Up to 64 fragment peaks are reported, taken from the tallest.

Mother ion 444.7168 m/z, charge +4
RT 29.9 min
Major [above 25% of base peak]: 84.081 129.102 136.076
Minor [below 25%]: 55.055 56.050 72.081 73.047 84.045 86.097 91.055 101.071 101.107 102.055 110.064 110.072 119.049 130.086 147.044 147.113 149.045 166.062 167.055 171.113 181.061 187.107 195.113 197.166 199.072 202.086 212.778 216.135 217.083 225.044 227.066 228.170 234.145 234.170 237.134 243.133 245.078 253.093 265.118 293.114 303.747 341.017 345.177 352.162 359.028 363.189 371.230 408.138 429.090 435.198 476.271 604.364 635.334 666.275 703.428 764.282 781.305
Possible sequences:
1. YEDVHDGEQVKLESK - very strong, 99%
Modifications: none | Elemental formula: C76H118N20O29 | Calculated mass: 1774.8374 Da | Error: +0.4 ppm | Matched intensity: 74% | Bonds covered: 9 of 14 | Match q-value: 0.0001 | Protein match: Phosphoglycerate kinase (pgk, A0A3F3H4C0) | Species: Fructobacillus tropaeoli | Measured neutral mass: 1774.838 Da | Order not shown by the fragments: Y1-E2, H5-Q9
Peak labels:
147.113 y1
234.145 y2
363.189 y3
476.271 y4
604.364 y5
703.428 y6
635.334 y11^2+
293.114 b2
408.138 b3
129.102 y1-H2O
130.086 y1-NH3
216.135 y2-H2O
345.177 y3-H2O
265.118 a2
199.072 internal ES-H2O
217.083 internal ES
227.066 internal ED-H2O
228.170 internal VK
237.134 internal VH
243.133 internal LE
245.078 internal ED
253.093 internal HD
352.162 internal DVH
371.230 internal KLE
72.081 imm. V
84.045 imm. E-H2O
84.081 imm. K-NH3
86.097 imm. L/I
101.071 imm. Q
101.107 imm. K
102.055 imm. E
110.072 imm. H
136.076 imm. Y

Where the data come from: The sample derives from Fructobacillus tropaeoli. Cell-free extract separated by SEC (Superdex 200) with ICP-MS detection of Se; main peak collected, reduced (DTT), alkylated (iodoacetamide), trypsin digested on filter; nanoLC C18 90 min gradient, Q Exactive HF MS/MS. Sample details: strain: CRL 2034; material: cell-free extract; medium: MRSf; time: 24 h growth; extract: size-exclusion chromatography selenium peak fraction, trypsin digest. Proteolysis was carried out with trypsin. Mass spectrometer Q Exactive HF, fragmentation HCD.